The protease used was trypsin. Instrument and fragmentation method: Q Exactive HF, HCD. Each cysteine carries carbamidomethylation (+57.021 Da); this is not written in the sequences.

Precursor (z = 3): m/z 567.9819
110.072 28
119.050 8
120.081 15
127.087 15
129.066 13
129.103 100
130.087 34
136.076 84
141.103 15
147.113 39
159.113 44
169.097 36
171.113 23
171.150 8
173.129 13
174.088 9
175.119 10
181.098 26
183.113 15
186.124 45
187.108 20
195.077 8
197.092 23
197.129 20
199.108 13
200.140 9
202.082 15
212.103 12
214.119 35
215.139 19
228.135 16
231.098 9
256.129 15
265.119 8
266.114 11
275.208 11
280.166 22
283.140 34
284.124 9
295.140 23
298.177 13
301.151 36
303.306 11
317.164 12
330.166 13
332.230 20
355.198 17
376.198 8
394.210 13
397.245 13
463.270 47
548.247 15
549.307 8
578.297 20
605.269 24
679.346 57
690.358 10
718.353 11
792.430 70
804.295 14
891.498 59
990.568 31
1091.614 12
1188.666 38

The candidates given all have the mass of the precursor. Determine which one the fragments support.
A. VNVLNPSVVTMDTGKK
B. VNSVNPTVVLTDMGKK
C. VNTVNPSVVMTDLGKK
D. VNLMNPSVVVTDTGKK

Option B, VNSVNPTVVLTDMGKK.

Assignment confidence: high
Peak assignments:
m/z 147.113: y1 +K
m/z 275.208: y2 +K
m/z 332.230: y3 +G
m/z 463.270: y4 +M
m/z 578.297: y5 +D
m/z 679.346: y6 +T
m/z 792.430: y7 +L
m/z 891.498: y8 +V
m/z 990.568: y9 +V
m/z 1091.614: y10 +T
m/z 1188.666: y11 +P
m/z 214.119: b2 +VN
m/z 301.151: b3 +S
m/z 129.103: y1-H2O
m/z 130.087: y1-NH3
m/z 197.092: b2-NH3
m/z 283.140: b3-H2O
m/z 284.124: b3-NH3
m/z 186.124: a2
m/z 159.113: int. SV-CO
m/z 169.097: int. SV-H2O
m/z 171.113: int. PT-CO
m/z 174.088: int. NS-CO
m/z 181.098: int. PT-H2O
m/z 187.108: int. SV
m/z 197.129: int. LT-H2O
m/z 199.108: int. PT
m/z 202.082: int. NS
m/z 212.103: int. NP
m/z 215.139: int. LT
m/z 280.166: int. PTV-H2O
m/z 298.177: int. PTV
m/z 317.164: int. MGK
m/z 330.166: int. LTD
m/z 397.245: int. PTVV